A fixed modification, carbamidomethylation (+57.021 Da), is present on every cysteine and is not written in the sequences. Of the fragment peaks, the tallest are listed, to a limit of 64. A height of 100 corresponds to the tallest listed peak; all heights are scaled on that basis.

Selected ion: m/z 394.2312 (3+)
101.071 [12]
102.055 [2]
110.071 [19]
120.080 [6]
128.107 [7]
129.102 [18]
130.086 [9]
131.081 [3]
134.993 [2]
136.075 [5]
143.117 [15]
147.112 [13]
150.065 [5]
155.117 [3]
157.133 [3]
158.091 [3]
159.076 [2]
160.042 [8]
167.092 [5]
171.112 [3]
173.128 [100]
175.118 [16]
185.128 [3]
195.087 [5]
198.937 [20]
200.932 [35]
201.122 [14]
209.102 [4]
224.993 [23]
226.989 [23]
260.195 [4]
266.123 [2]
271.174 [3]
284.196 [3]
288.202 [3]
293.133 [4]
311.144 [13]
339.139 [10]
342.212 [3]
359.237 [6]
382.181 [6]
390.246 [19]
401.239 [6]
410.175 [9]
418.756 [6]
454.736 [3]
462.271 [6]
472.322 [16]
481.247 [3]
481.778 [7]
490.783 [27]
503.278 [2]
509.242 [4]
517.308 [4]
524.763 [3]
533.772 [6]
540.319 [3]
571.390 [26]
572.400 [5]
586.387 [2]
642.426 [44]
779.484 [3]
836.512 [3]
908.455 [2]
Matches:
* TVGSGHAVLALR, almost certain, 99%
Theoretical neutral mass: 1179.6724 Da
Error: -0.5 ppm
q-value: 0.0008
Taxon: Dictyostelium discoideum
Order taken from the database: none
Fragment annotation:
m/z 110.07: Imm-H
m/z 143.12: internal AV-CO
m/z 157.13: internal LA-CO
m/z 158.09: y1-NH3
m/z 167.09: internal GH-CO
m/z 171.11: internal AV
m/z 173.13: a2
m/z 175.12: y1
m/z 185.13: internal LA
m/z 195.09: internal GH
m/z 201.12: b2
m/z 209.10: internal HA
m/z 266.12: internal GHA
m/z 271.17: y2-NH3
m/z 284.20: internal AVL
m/z 288.20: y2
m/z 339.14: internal GSGH
m/z 342.21: y3-NH3
m/z 359.24: y3
m/z 390.25: y7^2+
m/z 418.76: y8^2+
m/z 462.27: y9^2+
m/z 472.32: y4
m/z 481.78: y10-H2O^2+
m/z 490.78: y10^2+
m/z 540.32: y11^2+
m/z 571.39: y5
m/z 642.43: y6
m/z 779.48: y7
m/z 836.51: y8

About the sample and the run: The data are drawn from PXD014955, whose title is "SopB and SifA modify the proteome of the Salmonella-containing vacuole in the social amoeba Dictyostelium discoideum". Species in the dataset: Dictyostelium discoideum and Salmonella enterica subsp. enterica serovar Typhimurium str. 14028S. Experimental condition: fraction: gel slice 5. Proteolysis: trypsin. Tandem mass spectra were obtained on Q Exactive by means of HCD fragmentation.